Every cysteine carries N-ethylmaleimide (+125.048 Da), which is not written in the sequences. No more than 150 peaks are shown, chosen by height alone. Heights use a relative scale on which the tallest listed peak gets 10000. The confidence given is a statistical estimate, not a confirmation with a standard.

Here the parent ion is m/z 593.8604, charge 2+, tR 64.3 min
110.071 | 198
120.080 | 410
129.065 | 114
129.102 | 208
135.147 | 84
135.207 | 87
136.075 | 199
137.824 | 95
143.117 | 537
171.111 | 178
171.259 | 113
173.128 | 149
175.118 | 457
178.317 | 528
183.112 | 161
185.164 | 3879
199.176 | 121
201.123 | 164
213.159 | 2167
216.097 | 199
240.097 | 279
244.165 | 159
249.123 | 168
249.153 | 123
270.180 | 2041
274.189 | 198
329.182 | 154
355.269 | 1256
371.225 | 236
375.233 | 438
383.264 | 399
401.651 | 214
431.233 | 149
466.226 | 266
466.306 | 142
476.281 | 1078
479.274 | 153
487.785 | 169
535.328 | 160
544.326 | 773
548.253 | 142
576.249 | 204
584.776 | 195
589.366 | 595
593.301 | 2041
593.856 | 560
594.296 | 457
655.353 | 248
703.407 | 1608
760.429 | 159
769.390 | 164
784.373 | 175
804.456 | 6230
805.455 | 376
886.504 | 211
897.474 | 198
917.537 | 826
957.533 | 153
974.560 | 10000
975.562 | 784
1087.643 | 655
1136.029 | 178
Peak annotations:
175.118,y1 +R
274.189,y2 +V
375.233,y3 +T
476.281,y4 +T
589.366,y5 +L
703.407,y6 +N
804.456,y7 +T
917.537,y8 +I
974.560,y9 +G
487.785,y9++
1087.643,y10 +L
544.326,y10++
213.159,b2 +VL
270.180,b3 +G
383.264,b4 +I
957.533,y9-NH3
479.274,y9-NH3++
466.306,b5-H2O
185.164,a2
355.269,a4
593.856,precursor++
143.117,LG-CO internal
171.111,LG internal
173.128,TV-CO internal
183.112,TV-H2O internal
201.123,TV internal
216.097,TN internal
329.182,ITN internal
805.455,y7 M+1
975.562,y9 M+1
Best candidate: VLGITNLTTVR (prob. 99%)
Mods: none
Molecular formula: C52H95N15O16
Theoretical neutral mass: 1185.7081 Da
Measured neutral mass: 1185.706 Da
Specificity: one end was not made by the enzyme

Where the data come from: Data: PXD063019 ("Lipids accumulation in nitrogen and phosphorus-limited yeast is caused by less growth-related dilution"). Organisms in this study: Yarrowia lipolytica and Rhodotorula toruloides. Enzyme: trypsin. Fragmentation by HCD.